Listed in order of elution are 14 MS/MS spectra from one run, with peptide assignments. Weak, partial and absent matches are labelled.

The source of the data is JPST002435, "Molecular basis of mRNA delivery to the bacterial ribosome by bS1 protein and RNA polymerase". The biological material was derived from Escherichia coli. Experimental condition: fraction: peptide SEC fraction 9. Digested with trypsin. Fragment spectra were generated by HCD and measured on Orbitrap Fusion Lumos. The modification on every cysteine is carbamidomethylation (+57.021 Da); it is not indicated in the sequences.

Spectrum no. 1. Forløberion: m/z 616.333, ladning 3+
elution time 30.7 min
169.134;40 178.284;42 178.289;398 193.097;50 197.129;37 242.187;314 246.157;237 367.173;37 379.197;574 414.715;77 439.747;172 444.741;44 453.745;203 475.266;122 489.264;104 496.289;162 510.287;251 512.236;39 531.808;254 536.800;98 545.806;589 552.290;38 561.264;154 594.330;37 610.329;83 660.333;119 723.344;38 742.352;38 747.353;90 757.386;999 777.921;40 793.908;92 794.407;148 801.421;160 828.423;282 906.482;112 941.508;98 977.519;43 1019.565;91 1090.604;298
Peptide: ASAHGKPSGILAPVEADAR
Estimated confidence: 90%
Mods: none
Molecular formula: C79H131N25O26
Calculated mass: 1845.9697 Da
Taxon: Escherichia coli
Observed mass: 1845.977 Da
Annotated peaks: 169.134 is internal PV-CO, 197.129 is internal PV, 246.157 is y2, 367.173 is b4, 379.197 is y7^2+, 414.715 is y8^2+, 444.741 is b10-H2O^2+, 453.745 is b10^2+, 510.287 is b11^2+, 512.236 is internal PVEAD, 536.800 is b12-H2O^2+, 545.806 is b12^2+, 552.290 is b6, 561.264 is y5, 594.330 is b13^2+, 610.329 is prec-H2O^3+, 660.333 is y6, 757.386 is y7, 801.421 is b17^2+, 828.423 is y8, 906.482 is b10, 941.508 is y9, 1019.565 is b11, 1090.604 is b12

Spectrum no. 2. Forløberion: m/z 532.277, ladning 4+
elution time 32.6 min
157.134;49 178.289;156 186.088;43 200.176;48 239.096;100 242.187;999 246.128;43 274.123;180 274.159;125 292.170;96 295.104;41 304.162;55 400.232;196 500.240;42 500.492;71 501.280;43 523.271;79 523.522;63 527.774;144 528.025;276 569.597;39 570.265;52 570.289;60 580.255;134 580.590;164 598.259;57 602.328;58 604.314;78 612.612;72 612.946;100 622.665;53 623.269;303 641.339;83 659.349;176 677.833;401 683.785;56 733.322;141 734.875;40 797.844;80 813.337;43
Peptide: RAMLHAQSGISSDIGTTPGAR
Estimated confidence: 90%
Mods: none
Molecular formula: C87H148N30O30S
Calculated mass: 2125.0698 Da
Taxon: Escherichia coli
Observed mass: 2125.079 Da
Annotated peaks: 400.232 is y4, 501.280 is y5, 527.774 is prec-H2O^4+, 528.025 is prec-NH3^4+, 602.328 is y6, 641.339 is y7-H2O, 659.349 is y7, 677.833 is b13^2+

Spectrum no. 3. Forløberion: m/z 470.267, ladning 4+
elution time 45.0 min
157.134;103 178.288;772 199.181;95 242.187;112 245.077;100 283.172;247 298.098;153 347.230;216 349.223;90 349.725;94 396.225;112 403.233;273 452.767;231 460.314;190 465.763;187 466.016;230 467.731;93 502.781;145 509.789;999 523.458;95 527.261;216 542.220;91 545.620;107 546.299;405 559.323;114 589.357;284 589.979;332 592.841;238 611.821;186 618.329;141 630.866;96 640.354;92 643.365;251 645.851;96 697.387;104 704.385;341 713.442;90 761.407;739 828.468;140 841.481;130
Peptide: LKSTYTDKLPLM(+15.99)INPK
Estimated confidence: 90%
Mods: oxidation on M12
Molecular formula: C85H144N20O25S
Calculated mass: 1877.0332 Da
Taxon: Escherichia coli
Observed mass: 1877.039 Da
Annotated peaks: 242.187 is b2, 465.763 is prec-H2O^4+, 466.016 is prec-H2O^4+ iso1, 546.299 is y14^3+, 592.841 is y10^2+, 618.329 is y5, 630.866 is b11^2+, 643.365 is y11^2+, 704.385 is b12^2+, 828.468 is y7

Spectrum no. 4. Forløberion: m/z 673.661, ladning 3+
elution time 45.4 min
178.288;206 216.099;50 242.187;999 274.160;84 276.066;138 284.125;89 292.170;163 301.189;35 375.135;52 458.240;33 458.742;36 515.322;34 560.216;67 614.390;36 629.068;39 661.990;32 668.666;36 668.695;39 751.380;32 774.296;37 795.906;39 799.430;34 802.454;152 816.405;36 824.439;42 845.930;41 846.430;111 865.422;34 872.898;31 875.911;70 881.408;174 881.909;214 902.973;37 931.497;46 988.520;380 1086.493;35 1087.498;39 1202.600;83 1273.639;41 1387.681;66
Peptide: HIAAPNETVSTM(+15.99)GFEAATR
Estimated confidence: 60%
Observed mass: 2017.961 Da
Annotated peaks: 458.240 is b9-H2O^2+, 458.742 is b9-H2O^2+ iso1, 751.380 is y7, 816.405 is b8-H2O, 875.911 is y17-H2O^2+, 1086.493 is y10, 1087.498 is y10 iso1

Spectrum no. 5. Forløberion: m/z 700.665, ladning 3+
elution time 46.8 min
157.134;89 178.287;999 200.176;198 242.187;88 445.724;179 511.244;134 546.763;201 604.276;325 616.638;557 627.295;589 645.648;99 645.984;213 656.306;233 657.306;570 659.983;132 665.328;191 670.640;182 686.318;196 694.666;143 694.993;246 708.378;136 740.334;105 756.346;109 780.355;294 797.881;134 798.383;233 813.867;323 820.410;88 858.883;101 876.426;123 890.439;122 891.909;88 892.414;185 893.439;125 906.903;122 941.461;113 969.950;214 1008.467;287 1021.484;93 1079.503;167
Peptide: KYRPETDMADLDNFDAAK
Estimated confidence: 90%
Mods: none
Molecular formula: C90H138N24O32S
Calculated mass: 2098.9630 Da
Taxon: Escherichia coli
Observed mass: 2098.973 Da
Annotated peaks: 445.724 is b7^2+, 511.244 is b8^2+, 546.763 is b9^2+, 604.276 is b10^2+, 665.328 is y6, 694.666 is prec-H2O^3+, 694.993 is prec-NH3^3+, 780.355 is y7, 890.439 is b7, 893.439 is y8, 1008.467 is y9, 1021.484 is b8, 1079.503 is y10

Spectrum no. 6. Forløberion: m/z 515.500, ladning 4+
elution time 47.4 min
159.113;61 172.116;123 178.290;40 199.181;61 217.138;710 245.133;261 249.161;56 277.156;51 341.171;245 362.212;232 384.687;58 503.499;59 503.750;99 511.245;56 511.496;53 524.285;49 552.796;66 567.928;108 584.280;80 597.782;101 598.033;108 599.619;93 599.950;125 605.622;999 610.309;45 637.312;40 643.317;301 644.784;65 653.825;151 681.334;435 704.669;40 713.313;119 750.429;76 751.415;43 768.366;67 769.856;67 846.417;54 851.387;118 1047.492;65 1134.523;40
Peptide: MIIYLHGFDSNSPGNHEK
Estimated confidence: 99%
Mods: none
Molecular formula: C91H135N25O28S
Calculated mass: 2057.9629 Da
Taxon: Escherichia coli
Observed mass: 2057.971 Da
Annotated peaks: 217.138 is a2, 245.133 is b2, 249.161 is internal IY-CO, 277.156 is internal IY, 341.171 is y6^2+, 384.687 is y7^2+, 511.245 is prec-NH3^4+, 511.496 is prec-NH3^4+ iso1, 567.928 is y15^3+, 584.280 is y5, 605.622 is y16^3+, 637.312 is b11-H2O^2+, 643.317 is y17^3+, 644.784 is y12^2+, 681.334 is y6, 713.313 is y13^2+, 768.366 is y7, 769.856 is y14^2+, 851.387 is y15^2+

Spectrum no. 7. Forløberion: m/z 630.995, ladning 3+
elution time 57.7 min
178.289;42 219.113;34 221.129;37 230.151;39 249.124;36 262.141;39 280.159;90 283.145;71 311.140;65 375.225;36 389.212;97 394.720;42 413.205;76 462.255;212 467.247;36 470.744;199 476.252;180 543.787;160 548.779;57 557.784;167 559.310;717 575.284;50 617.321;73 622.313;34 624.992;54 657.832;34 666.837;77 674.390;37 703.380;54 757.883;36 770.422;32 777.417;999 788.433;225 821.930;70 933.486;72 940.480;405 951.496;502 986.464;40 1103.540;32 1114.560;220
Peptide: FTKPVTGGYYFAPSLDK
Estimated confidence: 99%
Mods: none
Molecular formula: C91H131N19O25
Calculated mass: 1889.9564 Da
Observed mass: 1889.963 Da
Annotated peaks: 219.113 is internal FA, 221.129 is a2, 230.151 is internal TK, 249.124 is b2, 262.141 is y2, 280.159 is y5^2+, 283.145 is internal YF-CO, 311.140 is internal YF, 375.225 is y3, 389.212 is y7^2+, 394.720 is b8^2+, 413.205 is internal PSLD, 462.255 is y4, 467.247 is b9-H2O^2+, 470.744 is y8^2+, 476.252 is b9^2+, 548.779 is b10-H2O^2+, 557.784 is b10^2+, 559.310 is y5, 575.284 is internal PVTGGY, 622.313 is b11-H2O^2+, 624.992 is prec-H2O^3+, 657.832 is b12-H2O^2+, 666.837 is b12^2+, 674.390 is b6, 757.883 is y14^2+, 770.422 is b8-H2O, 777.417 is y7, 788.433 is b8, 821.930 is y15^2+, 933.486 is b9-H2O, 940.480 is y8, 951.496 is b9, 1103.540 is y9, 1114.560 is b10

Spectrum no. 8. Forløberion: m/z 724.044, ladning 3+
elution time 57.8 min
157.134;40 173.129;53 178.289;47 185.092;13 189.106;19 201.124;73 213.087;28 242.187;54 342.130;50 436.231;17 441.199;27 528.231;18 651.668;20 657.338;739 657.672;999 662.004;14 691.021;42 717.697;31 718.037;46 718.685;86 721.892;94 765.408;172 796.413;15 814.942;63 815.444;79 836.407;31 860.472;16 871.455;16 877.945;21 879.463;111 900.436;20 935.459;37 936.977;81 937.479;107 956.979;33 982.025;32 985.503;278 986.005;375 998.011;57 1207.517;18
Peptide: VTPDEVSPVTLGDNLTSNRR
Estimated confidence: 90%
Mods: none
Molecular formula: C90H152N28O34
Calculated mass: 2169.1026 Da
Taxon: Escherichia coli
Observed mass: 2169.110 Da
Annotated peaks: 173.129 is a2, 201.124 is b2, 342.130 is internal PDE, 441.199 is internal PDEV, 528.231 is internal PDEVS, 657.338 is y18^3+, 657.672 is y18^3+ iso1, 691.021 is y19^3+, 718.037 is prec-H2O^3+, 721.892 is y13^2+, 765.408 is y14^2+, 814.942 is y15^2+, 815.444 is y15^2+ iso1, 860.472 is y7, 879.463 is y16^2+, 936.977 is y17^2+, 937.479 is y17^2+ iso1, 985.503 is y18^2+, 986.005 is y18^2+ iso1

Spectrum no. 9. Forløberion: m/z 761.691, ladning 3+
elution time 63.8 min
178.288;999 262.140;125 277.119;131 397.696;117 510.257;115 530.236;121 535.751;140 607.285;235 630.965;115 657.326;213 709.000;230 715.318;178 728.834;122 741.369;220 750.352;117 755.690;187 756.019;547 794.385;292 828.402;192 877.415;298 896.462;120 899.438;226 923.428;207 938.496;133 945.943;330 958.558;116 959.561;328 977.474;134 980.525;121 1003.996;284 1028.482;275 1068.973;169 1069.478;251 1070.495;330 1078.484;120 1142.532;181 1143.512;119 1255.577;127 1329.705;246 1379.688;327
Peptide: SASFHGQLAENAFEHFTFDK
Estimated confidence: 99%
Mods: none
Molecular formula: C104H143N27O32
Calculated mass: 2282.0392 Da
Taxon: Escherichia coli
Observed mass: 2282.051 Da
Annotated peaks: 262.140 is y2, 277.119 is internal FE, 397.696 is y6^2+, 510.257 is y4, 530.236 is b5, 535.751 is y8^2+, 607.285 is b12^2+, 657.326 is y5, 709.000 is y18^3+, 715.318 is b7, 755.690 is prec-H2O^3+, 756.019 is prec-NH3^3+, 794.385 is y6, 828.402 is b8, 877.415 is y15^2+, 899.438 is b9, 923.428 is y7, 945.943 is y16^2+, 1028.482 is b10, 1068.973 is b19^2+, 1069.478 is b19^2+ iso1, 1070.495 is y8, 1142.532 is b11, 1255.577 is y10

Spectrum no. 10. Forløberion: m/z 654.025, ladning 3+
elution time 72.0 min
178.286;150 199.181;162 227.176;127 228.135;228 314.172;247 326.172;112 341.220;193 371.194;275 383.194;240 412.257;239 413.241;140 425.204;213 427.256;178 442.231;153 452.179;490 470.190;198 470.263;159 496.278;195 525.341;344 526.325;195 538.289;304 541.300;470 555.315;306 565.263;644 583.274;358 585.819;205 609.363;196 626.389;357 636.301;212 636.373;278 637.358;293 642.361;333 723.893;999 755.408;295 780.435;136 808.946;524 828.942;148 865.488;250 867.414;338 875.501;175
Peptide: ETLGLYLTGHPINQYLK
Estimated confidence: 90%
Mods: none
Molecular formula: C91H142N22O26
Calculated mass: 1959.0466 Da
Taxon: Escherichia coli
Observed mass: 1959.053 Da
Annotated peaks: 326.172 is b3-H2O, 383.194 is b4-H2O, 496.278 is b5-H2O, 585.819 is y10^2+, 642.361 is y11^2+, 723.893 is y12^2+, 780.435 is y13^2+, 808.946 is y14^2+, 865.488 is y15^2+, 875.501 is y7

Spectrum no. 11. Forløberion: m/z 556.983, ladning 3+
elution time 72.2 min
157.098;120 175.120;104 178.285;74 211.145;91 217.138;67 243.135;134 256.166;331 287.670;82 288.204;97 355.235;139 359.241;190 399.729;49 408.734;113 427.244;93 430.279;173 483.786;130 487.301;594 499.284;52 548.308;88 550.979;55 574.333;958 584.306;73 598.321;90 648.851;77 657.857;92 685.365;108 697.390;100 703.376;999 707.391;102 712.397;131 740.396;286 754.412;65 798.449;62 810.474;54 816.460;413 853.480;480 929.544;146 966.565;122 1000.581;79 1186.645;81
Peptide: GVVVQDAALLESGAAIR
Estimated confidence: 99%
Mods: none
Molecular formula: C72H125N21O24
Calculated mass: 1667.9206 Da
Taxon: Escherichia coli
Observed mass: 1667.927 Da
Annotated peaks: 157.098 is b2, 175.120 is y1, 243.135 is internal LE, 256.166 is b3, 287.670 is y6^2+, 288.204 is y2, 355.235 is b4, 359.241 is y3, 399.729 is y8-H2O^2+, 408.734 is y8^2+, 430.279 is y4, 487.301 is y5, 550.979 is prec-H2O^3+, 574.333 is y6, 598.321 is b6, 648.851 is y13-H2O^2+, 657.857 is y13^2+, 685.365 is y7-H2O, 703.376 is y7, 707.391 is y14^2+, 712.397 is a8, 740.396 is b8, 798.449 is y8-H2O, 816.460 is y8, 853.480 is b9, 929.544 is y9, 966.565 is b10, 1000.581 is y10, 1186.645 is y12

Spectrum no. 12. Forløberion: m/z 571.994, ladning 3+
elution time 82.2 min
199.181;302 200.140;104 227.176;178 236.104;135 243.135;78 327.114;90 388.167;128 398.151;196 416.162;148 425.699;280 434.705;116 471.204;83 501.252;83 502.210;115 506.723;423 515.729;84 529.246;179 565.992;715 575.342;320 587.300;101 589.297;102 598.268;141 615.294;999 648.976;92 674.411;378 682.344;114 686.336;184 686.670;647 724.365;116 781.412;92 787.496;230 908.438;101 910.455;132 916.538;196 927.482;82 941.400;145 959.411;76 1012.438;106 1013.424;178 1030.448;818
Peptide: QIEKEAVEIVSEVLK
Estimated confidence: 90%
Mods: none
Molecular formula: C76H132N18O26
Calculated mass: 1712.9560 Da
Taxon: Escherichia coli
Observed mass: 1712.960 Da
Annotated peaks: 565.992 is prec-H2O^3+, 575.342 is y5, 674.411 is y6, 682.344 is b6-NH3, 781.412 is b7-NH3, 787.496 is y7, 910.455 is b8-NH3, 916.538 is y8, 927.482 is b8

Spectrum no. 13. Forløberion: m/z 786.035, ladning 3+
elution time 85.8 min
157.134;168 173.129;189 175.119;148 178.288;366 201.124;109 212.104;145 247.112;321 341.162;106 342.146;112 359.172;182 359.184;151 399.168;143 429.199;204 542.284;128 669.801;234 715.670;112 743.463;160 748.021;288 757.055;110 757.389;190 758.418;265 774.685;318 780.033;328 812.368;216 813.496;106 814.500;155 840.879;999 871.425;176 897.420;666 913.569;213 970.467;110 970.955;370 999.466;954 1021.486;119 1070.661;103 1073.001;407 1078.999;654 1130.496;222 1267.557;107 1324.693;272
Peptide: NPFGFIGGIDAHCFNEEYLR
Estimated confidence: 99%
Mods: only the fixed ones
Molecular formula: C107H150N28O31S
Calculated mass: 2355.0743 Da
Taxon: Escherichia coli
Observed mass: 2355.083 Da
Annotated peaks: 175.119 is y1, 212.104 is b2, 341.162 is b3-H2O, 342.146 is b3-NH3, 359.172 is b3, 399.168 is b4-NH3, 669.801 is y10^2+, 715.670 is y18^3+, 748.021 is y19^3+, 780.033 is prec-H2O^3+, 812.368 is y13^2+, 840.879 is y14^2+, 897.420 is y15^2+, 970.467 is y7, 970.955 is y16^2+, 999.466 is y17^2+, 1073.001 is y18^2+, 1130.496 is y8, 1267.557 is y9

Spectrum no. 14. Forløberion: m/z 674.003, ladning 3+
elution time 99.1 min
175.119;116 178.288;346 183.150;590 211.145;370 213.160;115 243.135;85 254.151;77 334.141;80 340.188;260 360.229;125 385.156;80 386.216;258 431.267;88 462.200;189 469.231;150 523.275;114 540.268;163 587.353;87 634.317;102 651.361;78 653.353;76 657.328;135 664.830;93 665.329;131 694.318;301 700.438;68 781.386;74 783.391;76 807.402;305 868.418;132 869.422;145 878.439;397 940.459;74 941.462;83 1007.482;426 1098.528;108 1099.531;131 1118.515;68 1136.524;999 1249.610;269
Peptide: (-17.03)-QLCFMQHIIETLHPGGR
Estimated confidence: 90%
Mods: cyclisation to pyroglutamate on the N-terminus
Molecular formula: C89H138N26O24S2
Calculated mass: 2018.9819 Da
Taxon: Escherichia coli
Observed mass: 2018.987 Da
Annotated peaks: 175.119 is y1, 385.156 is b3, 386.216 is y4, 523.275 is y5, 1136.524 is b9-H2O